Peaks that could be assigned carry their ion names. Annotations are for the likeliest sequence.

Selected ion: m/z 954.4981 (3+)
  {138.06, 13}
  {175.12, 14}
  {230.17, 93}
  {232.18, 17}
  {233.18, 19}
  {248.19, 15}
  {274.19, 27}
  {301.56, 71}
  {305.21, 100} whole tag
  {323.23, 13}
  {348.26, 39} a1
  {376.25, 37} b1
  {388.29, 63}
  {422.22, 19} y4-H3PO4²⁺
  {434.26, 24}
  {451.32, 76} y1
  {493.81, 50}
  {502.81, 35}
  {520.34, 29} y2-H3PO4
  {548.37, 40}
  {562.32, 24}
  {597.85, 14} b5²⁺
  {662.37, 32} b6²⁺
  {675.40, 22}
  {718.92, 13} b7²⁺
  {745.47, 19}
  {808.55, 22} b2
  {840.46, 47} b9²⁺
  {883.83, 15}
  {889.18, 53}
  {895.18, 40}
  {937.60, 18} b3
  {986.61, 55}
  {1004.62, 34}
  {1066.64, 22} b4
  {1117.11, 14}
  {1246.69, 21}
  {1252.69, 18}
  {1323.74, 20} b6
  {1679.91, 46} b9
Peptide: (tmtpro)-AK(tmtpro)EEQELQDIQS(ph)RS(ph)K(tmtpro)
Match confidence: 0.99
Theoretical neutral mass: 2860.4555 Da; Share of listed intensity explained: 40%; Cleavages seen: 9 of 14; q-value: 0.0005; Protein match: Neuronal membrane glycoprotein M6-b (Gpm6b, P35803); Location: 307-321; Taxon: Mus musculus; Precursor neutral mass: 2860.472 Da; Order not fixed by the main ion series: Q8-D9, I10-S14

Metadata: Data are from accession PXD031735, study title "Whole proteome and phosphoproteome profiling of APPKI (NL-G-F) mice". The sample comes from Mus musculus. Sample details: material: brain. The proteins underwent trypsin digestion. The instrument was Q Exactive HF, and the fragmentation method was HCD.